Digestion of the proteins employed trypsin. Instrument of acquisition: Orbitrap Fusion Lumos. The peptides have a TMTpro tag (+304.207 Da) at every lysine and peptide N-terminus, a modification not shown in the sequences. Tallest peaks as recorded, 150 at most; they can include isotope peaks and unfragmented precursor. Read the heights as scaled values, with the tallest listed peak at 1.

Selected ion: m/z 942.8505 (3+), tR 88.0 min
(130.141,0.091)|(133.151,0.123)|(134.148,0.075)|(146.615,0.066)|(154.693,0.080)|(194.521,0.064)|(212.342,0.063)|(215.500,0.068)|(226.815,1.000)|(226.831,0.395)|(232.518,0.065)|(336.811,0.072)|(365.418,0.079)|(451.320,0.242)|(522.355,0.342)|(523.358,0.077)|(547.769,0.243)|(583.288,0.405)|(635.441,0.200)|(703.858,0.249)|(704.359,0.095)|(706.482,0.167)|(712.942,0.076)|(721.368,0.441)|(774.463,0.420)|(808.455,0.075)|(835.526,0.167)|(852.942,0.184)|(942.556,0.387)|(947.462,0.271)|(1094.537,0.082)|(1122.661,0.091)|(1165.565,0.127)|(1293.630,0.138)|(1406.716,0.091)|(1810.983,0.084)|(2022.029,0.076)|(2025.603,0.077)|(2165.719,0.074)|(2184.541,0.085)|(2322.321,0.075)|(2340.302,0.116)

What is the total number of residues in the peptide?
Length: 21 residues.

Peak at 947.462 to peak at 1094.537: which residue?
The two peaks differ by 147.075; this matches phenylalanine (F), residue mass 147.068.

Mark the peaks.
451.320 -> y1 +K, 522.355 -> y2 +A, 635.441 -> y3 +I, 706.482 -> y4 +A, 835.526 -> y5 +E, 1122.661 -> y8 +TSV, 721.368 -> b4, 947.462 -> b6 +PE, 1094.537 -> b7 +F, 1165.565 -> b8 +A, 1293.630 -> b9 +Q, 1406.716 -> b10 +L, 130.141 -> tag reporter, 133.151 -> tag reporter, 134.148 -> tag reporter, 523.358 -> y2 isotope

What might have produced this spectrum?
#1 AESEPEFAQLINATSVEAIAK (0.99)

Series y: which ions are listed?
y1, y2, y3, y4, y5 and y8.